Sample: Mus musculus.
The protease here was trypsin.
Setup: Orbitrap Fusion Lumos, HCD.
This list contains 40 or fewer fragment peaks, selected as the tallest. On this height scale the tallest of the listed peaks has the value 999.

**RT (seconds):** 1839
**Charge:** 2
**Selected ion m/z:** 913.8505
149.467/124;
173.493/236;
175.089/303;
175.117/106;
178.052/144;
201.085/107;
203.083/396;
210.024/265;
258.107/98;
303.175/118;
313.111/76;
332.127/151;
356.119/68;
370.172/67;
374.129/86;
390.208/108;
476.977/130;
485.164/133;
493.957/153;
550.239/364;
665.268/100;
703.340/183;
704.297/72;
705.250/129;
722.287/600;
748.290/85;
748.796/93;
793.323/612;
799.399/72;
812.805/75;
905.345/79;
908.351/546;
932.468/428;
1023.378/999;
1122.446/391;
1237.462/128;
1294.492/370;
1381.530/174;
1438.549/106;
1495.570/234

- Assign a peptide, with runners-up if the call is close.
  MAEGGSGDVDDAGDC[+57.0215]SGAR
Confidence: very strong

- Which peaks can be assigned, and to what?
  175.09 a2, 175.12 y1, 201.09 int AE, 203.08 b2, 258.11 int AEG, 303.18 y3, 332.13 b3, 390.21 y4, 550.24 y5, 665.27 y6, 705.25 b8, 722.29 y7, 748.29 y16^2, 748.80 y16^2 M+1, 793.32 y8, 812.81 y17^2, 908.35 y9, 1023.38 y10, 1122.45 y11, 1237.46 y12, 1294.49 y13, 1381.53 y14, 1438.55 y15, 1495.57 y16

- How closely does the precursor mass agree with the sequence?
  A theoretical m/z of 913.8494 puts the error at +1.2 ppm.

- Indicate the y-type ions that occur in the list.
  y1, y3, y4, y5, y6, y7, y8, y9, y10, y11, y12, y13, y14, y15, y16 and y17.

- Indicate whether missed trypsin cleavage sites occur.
  Zero missed sites.

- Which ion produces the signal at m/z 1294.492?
  The m/z 1294.492 peak is y13, meaning the last 13 residues (GDVDDAGDCSGAR), charge 1+.